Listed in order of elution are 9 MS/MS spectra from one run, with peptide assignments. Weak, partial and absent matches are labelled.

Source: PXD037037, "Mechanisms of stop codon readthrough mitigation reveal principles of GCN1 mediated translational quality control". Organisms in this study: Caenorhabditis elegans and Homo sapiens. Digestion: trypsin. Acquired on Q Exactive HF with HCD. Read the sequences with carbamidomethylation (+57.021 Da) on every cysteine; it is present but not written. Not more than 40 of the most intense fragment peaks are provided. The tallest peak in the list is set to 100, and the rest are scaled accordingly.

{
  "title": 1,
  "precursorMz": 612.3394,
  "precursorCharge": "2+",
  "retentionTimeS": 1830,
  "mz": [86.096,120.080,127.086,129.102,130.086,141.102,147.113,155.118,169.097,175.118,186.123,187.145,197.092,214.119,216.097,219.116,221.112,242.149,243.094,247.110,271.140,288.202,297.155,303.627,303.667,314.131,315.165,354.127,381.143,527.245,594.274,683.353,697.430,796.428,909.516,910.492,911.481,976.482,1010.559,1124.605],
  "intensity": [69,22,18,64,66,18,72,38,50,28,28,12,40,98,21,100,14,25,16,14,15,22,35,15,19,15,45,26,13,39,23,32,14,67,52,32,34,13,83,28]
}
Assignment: VNTLIRPD[Dehydrated]GEK - very likely, 85%
Mods: dehydration on D8
Intensity explained: 59%
From protein: Large ribosomal subunit protein uL23 (RPL23A, P62750)
Explained peaks:
86.096,imm. L/I
129.102,y1-H2O
130.086,y1-NH3
147.113,y1
186.123,a2
197.092,b2-NH3
214.119,b2
216.097,internal NT
297.155,b3-H2O
315.165,b3
527.245,y5
683.353,y6
697.430,b6
796.428,y7
909.516,y8
1010.559,y9
1124.605,y10

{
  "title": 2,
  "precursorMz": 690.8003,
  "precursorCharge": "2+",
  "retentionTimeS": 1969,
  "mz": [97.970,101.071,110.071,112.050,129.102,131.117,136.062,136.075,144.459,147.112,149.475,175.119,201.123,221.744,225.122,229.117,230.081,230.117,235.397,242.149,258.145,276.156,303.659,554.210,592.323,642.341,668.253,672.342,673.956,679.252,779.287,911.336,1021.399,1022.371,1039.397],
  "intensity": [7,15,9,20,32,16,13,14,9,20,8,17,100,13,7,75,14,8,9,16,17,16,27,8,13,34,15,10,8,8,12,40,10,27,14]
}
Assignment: DLIQDQNM[Dioxidation]DEK - very likely, 85%
Mods: dioxidation on M8
Intensity explained: 60%
From protein: Pinin (PNN, Q9H307)
Explained peaks:
101.071,imm. Q
129.102,y1-H2O
147.112,y1
201.123,a2
229.117,b2
242.149,internal IQ
258.145,y2-H2O
276.156,y2
554.210,y4
668.253,y5
779.287,y6-NH3
911.336,y7
1022.371,y8-NH3
1039.397,y8

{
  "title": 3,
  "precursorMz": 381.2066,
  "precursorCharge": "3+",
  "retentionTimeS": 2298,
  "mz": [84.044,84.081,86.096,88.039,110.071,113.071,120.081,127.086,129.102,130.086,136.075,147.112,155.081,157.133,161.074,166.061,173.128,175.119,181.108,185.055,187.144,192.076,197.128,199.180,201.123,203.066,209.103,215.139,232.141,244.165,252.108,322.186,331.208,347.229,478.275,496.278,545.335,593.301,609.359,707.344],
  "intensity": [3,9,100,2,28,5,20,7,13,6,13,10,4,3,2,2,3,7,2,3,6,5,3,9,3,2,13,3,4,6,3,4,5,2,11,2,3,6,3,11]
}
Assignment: ILAHNN[Deamidated]FVGR - very likely, 95%
Mods: deamidation on N6
Intensity explained: 64%
Explained peaks:
86.096,imm. L/I
110.071,imm. H
120.081,imm. F
175.119,y1
181.108,internal AH-CO
199.180,a2
209.103,internal AH
232.141,y2
252.108,internal HN
322.186,internal LAH
331.208,y3
478.275,y4
593.301,y5
707.344,y6

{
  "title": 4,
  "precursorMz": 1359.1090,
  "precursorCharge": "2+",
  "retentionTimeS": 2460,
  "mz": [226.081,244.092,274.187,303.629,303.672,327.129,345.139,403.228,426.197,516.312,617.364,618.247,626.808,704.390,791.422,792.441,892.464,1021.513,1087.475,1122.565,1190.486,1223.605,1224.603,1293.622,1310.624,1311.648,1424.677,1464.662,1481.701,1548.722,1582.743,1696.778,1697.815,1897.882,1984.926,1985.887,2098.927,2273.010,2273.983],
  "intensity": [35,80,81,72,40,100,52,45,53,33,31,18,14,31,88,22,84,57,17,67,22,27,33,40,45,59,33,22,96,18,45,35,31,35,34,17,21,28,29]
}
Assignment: NETVSSNSSNNTGNSTTETSSTLEVR as its M+1 isotope - very likely, 95%
Mods: none
Intensity explained: 79%
From protein: Spermatid perinuclear RNA-binding protein (STRBP, Q96SI9)
Explained peaks:
226.081,b2-H2O
244.092,b2
274.187,y2
327.129,b3-H2O
345.139,b3
403.228,y3
426.197,b4-H2O
516.312,y4
617.364,y5
704.390,y6
791.422,y7
892.464,y8
1021.513,y9
1122.565,y10
1223.605,y11
1224.603,y11 13C
1293.622,y12-NH3
1310.624,y12
1424.677,y13
1464.662,y14-NH3
1481.701,y14
1582.743,y15
1696.778,y16
1897.882,y18
1984.926,y19
2098.927,y20
2273.010,y22

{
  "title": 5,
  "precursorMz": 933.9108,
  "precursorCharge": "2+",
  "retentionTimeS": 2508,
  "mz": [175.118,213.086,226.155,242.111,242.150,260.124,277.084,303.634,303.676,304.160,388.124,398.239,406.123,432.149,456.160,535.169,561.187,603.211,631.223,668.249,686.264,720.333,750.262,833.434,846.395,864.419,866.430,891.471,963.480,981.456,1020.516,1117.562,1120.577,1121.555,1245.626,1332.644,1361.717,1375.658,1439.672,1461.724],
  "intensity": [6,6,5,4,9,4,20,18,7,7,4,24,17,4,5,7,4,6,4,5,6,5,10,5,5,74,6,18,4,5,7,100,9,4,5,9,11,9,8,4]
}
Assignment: M[Oxidation]EEESGAPGVPSGN[Ammonia-loss]GAPGPK - long shot, 35%
Explained peaks:
213.086,b2-CH4SO
226.155,y2-H2O
242.111,internal PSG
277.084,b2
388.124,b3-H2O
398.239,y4
406.123,b3
535.169,b4
686.264,b7-CH4SO
750.262,b7
846.395,y10-H2O
864.419,y10
963.480,y11
1020.516,y12
1117.562,y13
1245.626,y15
1332.644,y16
1461.724,y17

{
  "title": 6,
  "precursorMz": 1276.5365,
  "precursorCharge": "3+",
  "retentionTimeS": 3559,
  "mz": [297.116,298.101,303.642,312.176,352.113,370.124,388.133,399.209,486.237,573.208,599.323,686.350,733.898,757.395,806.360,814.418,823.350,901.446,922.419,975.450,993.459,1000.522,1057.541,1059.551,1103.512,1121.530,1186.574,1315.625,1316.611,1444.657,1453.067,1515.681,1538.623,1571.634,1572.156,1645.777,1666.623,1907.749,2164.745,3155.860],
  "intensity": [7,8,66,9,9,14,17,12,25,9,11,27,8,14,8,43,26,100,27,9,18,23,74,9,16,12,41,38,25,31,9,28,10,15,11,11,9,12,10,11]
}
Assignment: EGEQEIHVAQGEDDEEEEEEAEEEGVSGASLSSHR as its M+1 isotope - near certain, 98%
Mods: none
Intensity explained: 76%
From protein: Pericentriolar material 1 protein (PCM1, Q15154)
Explained peaks:
298.101,b3-H2O
312.176,y2
370.124,internal EEE-H2O
388.133,internal EEE
399.209,y3
486.237,y4
573.208,b5
599.323,y5
686.350,y6
757.395,y7
814.418,y8
823.350,b7
901.446,y9
922.419,b8
975.450,b9-H2O
993.459,b9
1000.522,y10
1057.541,y11
1103.512,b10-H2O
1121.530,b10
1186.574,y12
1315.625,y13
1444.657,y14
1453.067,y27++
1515.681,y15
1907.749,b17-NH3

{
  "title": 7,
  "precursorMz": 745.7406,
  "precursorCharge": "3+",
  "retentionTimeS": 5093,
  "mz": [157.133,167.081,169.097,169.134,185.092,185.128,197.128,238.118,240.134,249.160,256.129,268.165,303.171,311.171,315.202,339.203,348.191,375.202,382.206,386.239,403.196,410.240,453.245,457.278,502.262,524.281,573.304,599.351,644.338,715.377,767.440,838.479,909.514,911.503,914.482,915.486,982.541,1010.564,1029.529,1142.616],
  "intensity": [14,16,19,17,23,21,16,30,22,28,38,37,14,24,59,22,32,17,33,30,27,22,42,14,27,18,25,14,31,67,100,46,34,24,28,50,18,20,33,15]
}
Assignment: PSAFVAAAPVAAATTAAPAAAAAPAK - near certain, 99%
Mods: none
Intensity explained: 78%
From protein: Large ribosomal subunit protein uL10 (RPLP0, P05388)
Explained peaks:
167.081,b2-H2O
169.097,internal AP
169.134,internal PV-CO
185.092,b2
197.128,internal PV
238.118,b3-H2O
240.134,internal AAP
256.129,b3
268.165,internal APV
311.171,internal AAAP
315.202,y3
339.203,internal AAPV
375.202,a4
382.206,internal PAAAA
386.239,y4
403.196,b4
410.240,internal PVAAA
453.245,internal PAAAAA
457.278,y5
502.262,b5
573.304,b6
599.351,y7
644.338,b7
715.377,b8
767.440,y9
838.479,y10
909.514,y11
911.503,b10
982.541,b11
1010.564,y12

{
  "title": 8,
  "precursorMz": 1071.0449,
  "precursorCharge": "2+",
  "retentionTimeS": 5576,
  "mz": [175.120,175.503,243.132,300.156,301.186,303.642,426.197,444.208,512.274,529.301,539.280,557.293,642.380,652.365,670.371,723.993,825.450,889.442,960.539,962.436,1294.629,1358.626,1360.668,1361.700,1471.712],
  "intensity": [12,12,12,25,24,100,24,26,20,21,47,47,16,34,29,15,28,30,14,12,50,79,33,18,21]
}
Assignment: SGLGELILPENEPGSSIM[Oxidation]PGK - long shot, 35%
Explained peaks:
243.132,internal EL
300.156,internal LGE
301.186,y3
426.197,b5-H2O
444.208,b5
529.301,a6
539.280,b6-H2O
557.293,b6
642.380,a7
652.365,b7-H2O
670.371,b7
825.450,y9-CH4SO
889.442,y9
1294.629,y13-CH4SO
1358.626,y13
1471.712,y14

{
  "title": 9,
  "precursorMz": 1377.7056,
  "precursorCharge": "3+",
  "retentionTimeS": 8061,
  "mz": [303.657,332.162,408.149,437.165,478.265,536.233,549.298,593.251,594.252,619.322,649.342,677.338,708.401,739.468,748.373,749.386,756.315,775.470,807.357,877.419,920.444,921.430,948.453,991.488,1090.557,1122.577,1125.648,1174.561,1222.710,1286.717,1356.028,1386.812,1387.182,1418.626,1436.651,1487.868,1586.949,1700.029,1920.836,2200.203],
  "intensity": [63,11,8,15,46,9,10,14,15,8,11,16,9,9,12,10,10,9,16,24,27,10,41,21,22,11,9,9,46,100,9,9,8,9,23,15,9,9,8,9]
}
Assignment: Q[Deamidated]FAPIHAEAPEFM[Oxidation]EMSVEQEILVTGIKVVDLLAPYAK - long shot, 25% or QFAPIHAEAPEFM[Oxidation]EMSVEQEILVTGIKVVDLLAPYAK as its M+1 isotope - long shot, 15% or QFAPIHAEAPEFMEM[Oxidation]SVEQEILVTGIKVVDLLAPYAK as its M+1 isotope - long shot, 15%
Explained peaks (best match):
332.162,internal APY
478.265,y4
549.298,y5
619.322,internal PIHAEA
677.338,b6-H2O
748.373,b7-H2O
775.470,y7
877.419,b8-H2O
948.453,b9-H2O
1174.561,b11-H2O
1386.812,y13
1487.868,y14
1586.949,y15
1700.029,y16